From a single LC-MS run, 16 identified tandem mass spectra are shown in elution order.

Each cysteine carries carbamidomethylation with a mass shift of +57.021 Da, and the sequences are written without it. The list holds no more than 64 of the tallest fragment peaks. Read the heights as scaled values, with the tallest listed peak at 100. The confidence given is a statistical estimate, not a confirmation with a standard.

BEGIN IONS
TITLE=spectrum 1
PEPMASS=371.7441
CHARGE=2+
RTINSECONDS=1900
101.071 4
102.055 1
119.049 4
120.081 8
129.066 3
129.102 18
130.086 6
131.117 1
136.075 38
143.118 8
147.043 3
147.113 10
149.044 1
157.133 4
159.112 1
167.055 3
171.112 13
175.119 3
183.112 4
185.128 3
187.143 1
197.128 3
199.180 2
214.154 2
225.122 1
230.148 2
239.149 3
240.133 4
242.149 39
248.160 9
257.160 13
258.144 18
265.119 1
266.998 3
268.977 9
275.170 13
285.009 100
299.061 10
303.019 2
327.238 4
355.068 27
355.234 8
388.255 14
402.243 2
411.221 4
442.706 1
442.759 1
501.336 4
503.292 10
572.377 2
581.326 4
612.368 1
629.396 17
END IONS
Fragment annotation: 147.11 (y1); 275.17 (y2); 388.26 (y3); 501.34 (y4); 572.38 (y5); 629.40 (y6); 171.11 (b2); 242.15 (b3); 355.23 (b4); 129.10 (y1-H2O); 130.09 (y1-NH3); 257.16 (y2-H2O); 258.14 (y2-NH3); 612.37 (y6-NH3); 143.12 (a2); 214.15 (a3); 327.24 (a4); 101.07 (immonium Q)
Peptide call: IGAIIQK
Confidence in the match: 99%
Other candidates: nothing close

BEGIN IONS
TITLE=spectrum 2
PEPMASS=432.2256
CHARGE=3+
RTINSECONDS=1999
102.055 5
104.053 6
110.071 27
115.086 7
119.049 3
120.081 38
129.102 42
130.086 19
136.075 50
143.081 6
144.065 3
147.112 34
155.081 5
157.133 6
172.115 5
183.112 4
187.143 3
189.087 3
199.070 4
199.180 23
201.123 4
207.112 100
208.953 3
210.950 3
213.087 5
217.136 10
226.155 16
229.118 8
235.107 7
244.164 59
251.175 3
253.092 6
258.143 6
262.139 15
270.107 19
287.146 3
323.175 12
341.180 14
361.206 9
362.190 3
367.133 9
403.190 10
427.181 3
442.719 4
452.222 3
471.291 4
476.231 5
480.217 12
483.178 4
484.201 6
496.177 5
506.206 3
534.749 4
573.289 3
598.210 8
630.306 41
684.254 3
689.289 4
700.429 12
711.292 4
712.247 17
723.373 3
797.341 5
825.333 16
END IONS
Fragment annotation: 147.11 (y1); 244.16 (y2); 471.29 (y4); 723.37 (y6); 362.19 (y6++); 534.75 (y9++); 129.10 (y1-H2O); 130.09 (y1-NH3); 226.16 (y2-H2O); 199.18 (a2); 367.13 (internal HDN); 480.22 (internal HDNI); 483.18 (internal DTEH); 496.18 (internal EHDN); 102.06 (immonium E); 110.07 (immonium H)
Peptide call: ILDTEHDNIPK
Confidence in the match: 99%
Other candidates: nothing close
Probably co-isolated: SFGPDVDK (2+, m/z 432.71): 235.11 (b2); 262.14 (y2); 361.21 (y3); 476.23 (y4); 573.29 (y5); 630.31 (y6)

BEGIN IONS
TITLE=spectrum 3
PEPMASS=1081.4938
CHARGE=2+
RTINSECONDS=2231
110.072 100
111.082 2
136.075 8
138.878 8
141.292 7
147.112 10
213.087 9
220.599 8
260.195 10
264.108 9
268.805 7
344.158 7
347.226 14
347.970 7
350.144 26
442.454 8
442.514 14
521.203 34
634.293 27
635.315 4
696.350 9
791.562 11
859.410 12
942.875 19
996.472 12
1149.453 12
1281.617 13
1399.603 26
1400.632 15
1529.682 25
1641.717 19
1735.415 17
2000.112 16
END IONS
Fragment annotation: 147.11 (y1); 260.20 (y2); 347.23 (y3); 696.35 (y6); 859.41 (y7); 996.47 (y8); 521.20 (b5); 634.29 (b6); 942.88 (b18-H2O++); 213.09 (internal PD); 350.14 (internal PDH); 110.07 (immonium H); 136.08 (immonium Y)
Peptide call: GNPDHIEASSASHYGEYSLK
Confidence in the match: 90%
Other candidates: nothing close

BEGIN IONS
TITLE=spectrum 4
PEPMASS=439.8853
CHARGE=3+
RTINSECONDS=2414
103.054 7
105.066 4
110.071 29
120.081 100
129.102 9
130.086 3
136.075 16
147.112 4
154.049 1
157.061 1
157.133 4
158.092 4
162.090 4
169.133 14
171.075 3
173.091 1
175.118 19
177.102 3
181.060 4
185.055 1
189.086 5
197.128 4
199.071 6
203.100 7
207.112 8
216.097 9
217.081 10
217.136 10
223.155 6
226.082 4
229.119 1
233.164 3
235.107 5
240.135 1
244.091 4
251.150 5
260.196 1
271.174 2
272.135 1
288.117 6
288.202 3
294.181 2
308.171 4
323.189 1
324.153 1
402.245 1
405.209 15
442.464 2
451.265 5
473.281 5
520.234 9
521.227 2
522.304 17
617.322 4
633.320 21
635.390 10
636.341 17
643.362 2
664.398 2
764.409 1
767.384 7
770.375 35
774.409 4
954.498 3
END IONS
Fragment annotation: 175.12 (y1); 405.21 (y3); 520.23 (y4); 633.32 (y5); 770.38 (y6); 954.50 (y8); 235.11 (b2); 158.09 (y1-NH3); 207.11 (a2); 189.09 (internal SE-CO); 199.07 (internal SE-H2O); 217.08 (internal SE); 223.16 (internal LH-CO); 229.12 (internal ID); 251.15 (internal LH); 288.12 (internal SEA); 110.07 (immonium H); 120.08 (immonium F)
Peptide call: FSEALHIDTER
Confidence in the match: 99%
Other candidates: nothing close
Probably co-isolated: IMYALNR (2+, m/z 440.74): 402.25 (y3); 473.28 (y4); 636.34 (y5); 767.38 (y6)

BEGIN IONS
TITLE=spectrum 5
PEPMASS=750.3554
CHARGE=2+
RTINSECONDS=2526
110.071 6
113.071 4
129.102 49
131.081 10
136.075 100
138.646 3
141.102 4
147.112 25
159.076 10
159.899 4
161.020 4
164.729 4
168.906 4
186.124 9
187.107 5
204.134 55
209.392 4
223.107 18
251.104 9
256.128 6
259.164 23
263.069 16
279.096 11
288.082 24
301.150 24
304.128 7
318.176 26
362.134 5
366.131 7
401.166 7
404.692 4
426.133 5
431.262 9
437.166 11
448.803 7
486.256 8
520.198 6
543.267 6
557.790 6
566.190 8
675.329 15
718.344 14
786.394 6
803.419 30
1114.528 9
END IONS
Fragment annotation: 147.11 (y1); 204.13 (y2); 318.18 (y3); 431.26 (y4); 675.33 (y6); 803.42 (y7); 159.08 (b2); 437.17 (b4); 129.10 (y1-H2O); 186.12 (y2-H2O); 187.11 (y2-NH3); 301.15 (y3-NH3); 786.39 (y7-NH3); 304.13 (b3-H2O); 566.19 (b5-H2O); 131.08 (a2); 223.11 (internal SY-CO); 251.10 (internal SY); 263.07 (internal DM[Oxidation]); 279.10 (internal YD); 366.13 (internal SYD); 426.13 (internal YDM[Oxidation]); 486.26 (internal IKDE); 136.08 (immonium Y)
Peptide call: ASYDM[Oxidation]IKDELNGK
Confidence in the match: 99%
Other candidates: nothing close

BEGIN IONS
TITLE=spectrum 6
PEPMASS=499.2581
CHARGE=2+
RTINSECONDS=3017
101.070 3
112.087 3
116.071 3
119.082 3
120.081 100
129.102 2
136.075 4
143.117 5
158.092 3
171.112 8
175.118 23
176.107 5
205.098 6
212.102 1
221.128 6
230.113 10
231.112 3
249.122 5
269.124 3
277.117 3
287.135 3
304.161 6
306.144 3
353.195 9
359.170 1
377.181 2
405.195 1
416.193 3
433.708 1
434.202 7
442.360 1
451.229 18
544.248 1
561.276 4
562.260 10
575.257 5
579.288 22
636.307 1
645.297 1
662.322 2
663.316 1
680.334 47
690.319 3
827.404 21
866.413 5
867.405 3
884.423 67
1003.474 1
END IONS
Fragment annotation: 175.12 (y1); 304.16 (y2); 451.23 (y3); 579.29 (y4); 680.33 (y5); 827.40 (y6); 884.42 (y7); 171.11 (b2); 158.09 (y1-NH3); 287.14 (y2-NH3); 434.20 (y3-NH3); 561.28 (y4-H2O); 562.26 (y4-NH3); 662.32 (y5-H2O); 405.20 (y6-H2O++); 866.41 (y7-H2O); 867.41 (y7-NH3); 433.71 (y7-H2O++); 143.12 (a2); 205.10 (internal GF); 212.10 (internal TQ-H2O); 221.13 (internal FT-CO); 230.11 (internal TQ); 231.11 (internal FT-H2O); 249.12 (internal FT); 277.12 (internal FE); 306.14 (internal GFT); 359.17 (internal FTQ-H2O); 377.18 (internal FTQ); 101.07 (immonium Q); 112.09 (immonium R-NH3); 120.08 (immonium F)
Peptide call: LGFTQFER
Confidence in the match: 99%
Other candidates: nothing close

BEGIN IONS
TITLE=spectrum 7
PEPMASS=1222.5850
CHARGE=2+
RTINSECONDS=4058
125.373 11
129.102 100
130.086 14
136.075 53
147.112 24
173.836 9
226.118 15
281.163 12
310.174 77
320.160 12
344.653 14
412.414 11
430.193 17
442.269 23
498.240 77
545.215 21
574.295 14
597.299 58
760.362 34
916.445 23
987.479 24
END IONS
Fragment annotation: 147.11 (y1); 310.17 (y2); 498.24 (y4); 597.30 (y5); 760.36 (y6); 916.45 (y8); 987.48 (y9); 430.19 (b4); 545.22 (b5); 129.10 (y1-H2O); 130.09 (y1-NH3); 320.16 (internal GVY); 136.08 (immonium Y)
Peptide call: GDKEDATNLVEGLDAGVYVGMYK
Confidence in the match: 90%
Other candidates: nothing close

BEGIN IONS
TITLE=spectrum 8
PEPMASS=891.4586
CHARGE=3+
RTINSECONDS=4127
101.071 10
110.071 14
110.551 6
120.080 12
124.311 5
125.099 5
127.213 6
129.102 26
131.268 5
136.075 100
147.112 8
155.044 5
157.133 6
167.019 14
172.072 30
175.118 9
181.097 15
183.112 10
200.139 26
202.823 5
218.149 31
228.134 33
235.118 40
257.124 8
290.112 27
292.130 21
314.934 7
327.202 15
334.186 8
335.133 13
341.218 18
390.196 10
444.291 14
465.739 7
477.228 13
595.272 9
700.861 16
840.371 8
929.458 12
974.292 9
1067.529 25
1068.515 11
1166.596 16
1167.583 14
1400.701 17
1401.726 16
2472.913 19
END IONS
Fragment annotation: 147.11 (y1); 218.15 (y2); 390.20 (y4); 477.23 (y5); 1067.53 (y10); 1166.60 (y11); 1400.70 (y13); 700.86 (y13++); 172.07 (b2); 335.13 (b3); 129.10 (y1-H2O); 200.14 (y2-H2O); 155.04 (b2-NH3); 327.20 (internal VIN); 334.19 (internal PHV); 341.22 (internal QVI); 101.07 (immonium Q); 110.07 (immonium H); 136.08 (immonium Y)
Peptide call: GNYQQVINLLEPHVTQYVVSGDAK
Confidence in the match: 90%
Other candidates: nothing close

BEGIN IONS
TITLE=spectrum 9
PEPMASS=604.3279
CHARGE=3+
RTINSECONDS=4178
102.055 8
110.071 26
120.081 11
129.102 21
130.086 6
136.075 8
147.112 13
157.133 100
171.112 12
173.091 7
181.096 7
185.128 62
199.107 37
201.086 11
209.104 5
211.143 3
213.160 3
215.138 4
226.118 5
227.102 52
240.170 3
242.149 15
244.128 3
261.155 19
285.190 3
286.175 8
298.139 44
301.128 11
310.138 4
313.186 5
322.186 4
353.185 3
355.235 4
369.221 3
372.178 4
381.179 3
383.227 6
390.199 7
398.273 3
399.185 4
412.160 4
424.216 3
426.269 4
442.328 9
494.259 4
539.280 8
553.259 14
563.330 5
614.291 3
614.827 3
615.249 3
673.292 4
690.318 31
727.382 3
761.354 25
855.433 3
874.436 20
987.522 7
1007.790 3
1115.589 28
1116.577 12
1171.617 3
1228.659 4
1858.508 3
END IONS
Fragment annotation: 147.11 (y1); 261.16 (y2); 390.20 (y3); 553.26 (y4); 690.32 (y5); 761.35 (y6); 381.18 (y6++); 874.44 (y7); 987.52 (y8); 494.26 (y8++); 1115.59 (y10); 1228.66 (y11); 614.83 (y11++); 185.13 (b2); 286.18 (b3); 383.23 (b4); 129.10 (y1-H2O); 130.09 (y1-NH3); 244.13 (y2-NH3); 673.29 (y5-NH3); 372.18 (y6-H2O++); 157.13 (a2); 355.24 (a4); 171.11 (internal LG); 173.09 (internal EA-CO); 181.10 (internal TP-H2O); 199.11 (internal TP); 201.09 (internal EA); 209.10 (internal AH); 215.14 (internal LT); 227.10 (internal PE); 242.15 (internal ALG); 298.14 (internal PEA); 301.13 (internal HY); 313.19 (internal ALGA); 322.19 (internal LAH); 399.19 (internal TPEA); 539.28 (internal PEALGA); 102.06 (immonium E); 110.07 (immonium H); 136.08 (immonium Y)
Peptide call: ALTPEALGALLAHYENK
Confidence in the match: 99%
Other candidates: nothing close

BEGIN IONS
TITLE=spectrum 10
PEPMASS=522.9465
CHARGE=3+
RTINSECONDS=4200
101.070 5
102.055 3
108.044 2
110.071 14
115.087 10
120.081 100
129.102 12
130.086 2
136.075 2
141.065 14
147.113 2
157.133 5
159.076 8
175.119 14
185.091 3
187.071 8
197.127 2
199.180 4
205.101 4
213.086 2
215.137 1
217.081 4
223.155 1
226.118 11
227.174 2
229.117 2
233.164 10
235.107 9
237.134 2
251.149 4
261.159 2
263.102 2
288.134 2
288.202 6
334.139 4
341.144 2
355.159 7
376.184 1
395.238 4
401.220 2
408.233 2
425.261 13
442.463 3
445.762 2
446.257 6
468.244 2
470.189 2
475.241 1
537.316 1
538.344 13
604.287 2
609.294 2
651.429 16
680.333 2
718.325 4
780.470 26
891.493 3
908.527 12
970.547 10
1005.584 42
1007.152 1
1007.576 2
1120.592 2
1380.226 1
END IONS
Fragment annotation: 175.12 (y1); 288.20 (y2); 425.26 (y3); 538.34 (y4); 651.43 (y5); 780.47 (y6); 908.53 (y7); 1005.58 (y8); 187.07 (b2); 334.14 (b3); 408.23 (y3-NH3); 261.16 (y4-NH3++); 445.76 (y7-H2O++); 446.26 (y7-NH3++); 159.08 (a2); 185.09 (internal DP-CO); 199.18 (internal LL-CO); 213.09 (internal DP); 223.16 (internal LH-CO); 226.12 (internal PQ); 227.17 (internal LL); 229.12 (internal LD); 235.11 (internal DF-CO); 251.15 (internal LH); 263.10 (internal DF); 341.14 (internal DPQ); 355.16 (internal PQE); 376.18 (internal DFL); 468.24 (internal PQEL); 470.19 (internal DPQE); 101.07 (immonium Q); 102.06 (immonium E); 110.07 (immonium H); 120.08 (immonium F)
Peptide call: ADFLDPQELLHIR
Confidence in the match: 99%
Other candidates: nothing close

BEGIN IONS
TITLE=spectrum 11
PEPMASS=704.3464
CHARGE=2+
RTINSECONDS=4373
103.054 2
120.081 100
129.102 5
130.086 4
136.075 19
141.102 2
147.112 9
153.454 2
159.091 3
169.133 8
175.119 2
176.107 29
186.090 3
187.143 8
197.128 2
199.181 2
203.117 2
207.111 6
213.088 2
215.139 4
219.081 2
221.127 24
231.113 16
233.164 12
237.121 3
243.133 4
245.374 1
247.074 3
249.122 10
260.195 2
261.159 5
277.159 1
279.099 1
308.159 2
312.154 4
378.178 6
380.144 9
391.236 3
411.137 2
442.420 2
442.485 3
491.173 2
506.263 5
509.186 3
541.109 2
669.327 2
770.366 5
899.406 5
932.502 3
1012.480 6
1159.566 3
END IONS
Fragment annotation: 147.11 (y1); 260.20 (y2); 391.24 (y3); 506.26 (y4); 669.33 (y5); 770.37 (y6); 899.41 (y7); 1159.57 (y9); 249.12 (b2); 129.10 (y1-H2O); 130.09 (y1-NH3); 231.11 (b2-H2O); 378.18 (b3-H2O); 221.13 (a2); 215.14 (internal LE-CO); 219.08 (internal DM-CO); 233.16 (internal FL-CO); 243.13 (internal LE); 247.07 (internal DM); 261.16 (internal FL); 279.10 (internal YD); 380.14 (internal TYD); 509.19 (internal ETYD); 120.08 (immonium F); 136.08 (immonium Y)
Peptide call: FTFLETYDMLK
Confidence in the match: 99%
Other candidates: nothing close

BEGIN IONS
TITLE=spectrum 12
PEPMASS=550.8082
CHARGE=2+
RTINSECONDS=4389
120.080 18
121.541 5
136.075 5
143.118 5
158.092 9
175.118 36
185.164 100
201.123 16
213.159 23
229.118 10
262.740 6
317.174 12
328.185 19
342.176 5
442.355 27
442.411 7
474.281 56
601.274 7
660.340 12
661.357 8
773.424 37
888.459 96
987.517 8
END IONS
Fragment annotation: 175.12 (y1); 474.28 (y3); 660.34 (y5); 773.42 (y6); 888.46 (y7); 987.52 (y8); 213.16 (b2); 328.19 (b3); 158.09 (y1-NH3); 185.16 (a2); 201.12 (internal DI-CO); 229.12 (internal DI)
Peptide call: IVDIADWLR
Confidence in the match: 99%
Other candidates: nothing close

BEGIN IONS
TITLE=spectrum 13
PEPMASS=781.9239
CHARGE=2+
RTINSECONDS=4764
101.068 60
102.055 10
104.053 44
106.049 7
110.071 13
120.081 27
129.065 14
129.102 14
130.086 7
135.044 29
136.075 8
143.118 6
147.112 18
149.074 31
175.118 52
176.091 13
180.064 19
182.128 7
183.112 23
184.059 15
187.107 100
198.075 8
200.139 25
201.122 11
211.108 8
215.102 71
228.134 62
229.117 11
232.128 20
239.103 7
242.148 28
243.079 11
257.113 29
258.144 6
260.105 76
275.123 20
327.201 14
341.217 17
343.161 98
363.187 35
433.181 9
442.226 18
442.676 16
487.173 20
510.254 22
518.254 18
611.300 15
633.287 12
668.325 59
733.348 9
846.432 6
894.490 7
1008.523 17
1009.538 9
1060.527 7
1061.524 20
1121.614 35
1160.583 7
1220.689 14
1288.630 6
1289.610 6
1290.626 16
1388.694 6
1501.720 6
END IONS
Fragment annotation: 147.11 (y1); 363.19 (y3); 510.25 (y4); 611.30 (y5); 668.33 (y6); 894.49 (y8); 1008.52 (y9); 1121.61 (y10); 1220.69 (y11); 215.10 (b2); 343.16 (b3); 442.23 (b4); 129.10 (y1-H2O); 130.09 (y1-NH3); 258.14 (y2-H2O); 187.11 (a2); 327.20 (internal VQV); 341.22 (internal QVL); 102.06 (immonium E); 120.08 (immonium F)
Peptide call: DVQVLNLLGTFSEK
Confidence in the match: 99%
Other candidates: nothing close

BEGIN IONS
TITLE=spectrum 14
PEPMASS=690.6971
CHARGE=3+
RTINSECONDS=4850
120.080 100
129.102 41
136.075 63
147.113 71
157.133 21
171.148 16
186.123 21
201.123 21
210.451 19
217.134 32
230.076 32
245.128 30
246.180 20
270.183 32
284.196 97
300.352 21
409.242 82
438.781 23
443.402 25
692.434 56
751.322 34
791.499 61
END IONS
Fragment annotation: 147.11 (y1); 246.18 (y2); 409.24 (y3); 692.43 (y6); 791.50 (y7); 245.13 (b2); 751.32 (b6); 129.10 (y1-H2O); 217.13 (a2); 201.12 (internal SI); 230.08 (internal DN); 270.18 (internal VGI); 284.20 (internal GIL); 120.08 (immonium F); 136.08 (immonium Y)
Peptide call: FPVYDESIDNVVGILYVK
Confidence in the match: 90%
Other candidates: nothing close

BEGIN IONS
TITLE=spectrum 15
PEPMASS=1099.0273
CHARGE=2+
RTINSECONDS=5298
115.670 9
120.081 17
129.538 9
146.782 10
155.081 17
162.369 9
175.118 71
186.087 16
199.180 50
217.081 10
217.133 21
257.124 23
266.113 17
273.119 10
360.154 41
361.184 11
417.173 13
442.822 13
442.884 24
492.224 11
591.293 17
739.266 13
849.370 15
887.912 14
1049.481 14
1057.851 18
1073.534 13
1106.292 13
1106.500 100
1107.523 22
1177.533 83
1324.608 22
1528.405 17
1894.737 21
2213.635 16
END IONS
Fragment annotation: 175.12 (y1); 361.18 (y3); 492.22 (y4); 591.29 (y5); 849.37 (y7); 1049.48 (y9); 1106.50 (y10); 1177.53 (y11); 1324.61 (y12); 273.12 (y2-NH3); 1073.53 (b10-H2O); 199.18 (a2); 155.08 (internal GP); 217.08 (internal DT); 360.15 (internal PFD); 417.17 (internal GPFD); 120.08 (immonium F)
Peptide call: IIEGPFDTFAGTVEEVMADR
Confidence in the match: 90%
Other candidates: nothing close

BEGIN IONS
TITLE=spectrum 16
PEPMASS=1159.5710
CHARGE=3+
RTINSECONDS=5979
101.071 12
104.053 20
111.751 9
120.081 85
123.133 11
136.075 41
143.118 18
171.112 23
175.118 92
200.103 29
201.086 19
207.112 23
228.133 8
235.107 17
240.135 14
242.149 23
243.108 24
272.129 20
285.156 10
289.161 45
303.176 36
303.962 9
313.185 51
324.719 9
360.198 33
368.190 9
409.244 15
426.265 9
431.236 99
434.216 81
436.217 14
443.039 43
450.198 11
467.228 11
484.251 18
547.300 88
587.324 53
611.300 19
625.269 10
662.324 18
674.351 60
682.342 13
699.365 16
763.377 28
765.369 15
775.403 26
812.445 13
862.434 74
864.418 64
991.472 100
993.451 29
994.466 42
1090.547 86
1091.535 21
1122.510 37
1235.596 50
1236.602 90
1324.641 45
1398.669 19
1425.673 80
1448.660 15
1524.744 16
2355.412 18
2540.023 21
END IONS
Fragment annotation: 175.12 (y1); 289.16 (y3); 360.20 (y4); 431.24 (y5); 587.32 (y7); 674.35 (y8); 775.40 (y9); 862.43 (y10); 991.47 (y11); 1090.55 (y12); 1324.64 (y14); 1425.67 (y15); 1524.74 (y16); 200.10 (b2); 313.19 (b3); 426.27 (b4); 699.37 (b7); 812.45 (b8); 1122.51 (y24-NH3++); 409.24 (b4-NH3); 611.30 (b6-NH3); 682.34 (b7-NH3); 101.07 (a1); 143.12 (internal IG-CO); 171.11 (internal IG); 207.11 (internal SF-CO); 228.13 (internal GVA); 235.11 (internal SF); 242.15 (internal AIG); 104.05 (immonium M); 120.08 (immonium F)
Peptide call: QALLSDAIGTVFGAMMGTSTVTSFVESTSGVAAGGR
Confidence in the match: 99%
Other candidates: nothing close

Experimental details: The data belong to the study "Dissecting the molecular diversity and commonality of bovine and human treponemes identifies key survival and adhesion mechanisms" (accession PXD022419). Sample details: material: cell pellet. Protein cleavage by trypsin. Spectra from Q Exactive.